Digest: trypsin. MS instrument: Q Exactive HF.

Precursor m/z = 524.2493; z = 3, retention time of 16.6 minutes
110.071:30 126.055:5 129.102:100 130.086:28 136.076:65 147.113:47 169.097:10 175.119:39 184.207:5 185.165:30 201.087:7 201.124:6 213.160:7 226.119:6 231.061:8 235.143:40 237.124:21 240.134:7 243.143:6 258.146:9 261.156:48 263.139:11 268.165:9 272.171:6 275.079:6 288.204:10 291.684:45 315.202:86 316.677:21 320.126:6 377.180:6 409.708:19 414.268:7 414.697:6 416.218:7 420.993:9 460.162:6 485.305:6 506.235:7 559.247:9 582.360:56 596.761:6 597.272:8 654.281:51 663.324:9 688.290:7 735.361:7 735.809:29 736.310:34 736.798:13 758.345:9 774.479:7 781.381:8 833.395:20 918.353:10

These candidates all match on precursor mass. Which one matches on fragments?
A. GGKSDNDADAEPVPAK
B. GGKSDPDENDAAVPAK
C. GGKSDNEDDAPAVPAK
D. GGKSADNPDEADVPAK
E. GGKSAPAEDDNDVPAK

Answer: C, GGKSDNEDDAPAVPAK. Matched b and y ions per candidate: 5 for A, 5 for B, 9 for C, 4 for D and 4 for E.

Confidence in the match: very high, 99%
What each peak is: y1-18 = 129.10 | y1-17 = 130.09 | y1 = 147.11 | y2-17 = 201.12 | b3-17 = 226.12 | APA internal = 240.13 | b3 = 243.14 | PAV internal = 268.17 | y6^2 = 291.68 | y3 = 315.20 | y4 = 414.27 | y5 = 485.31 | b6 = 559.25 | y6 = 582.36 | b7 = 688.29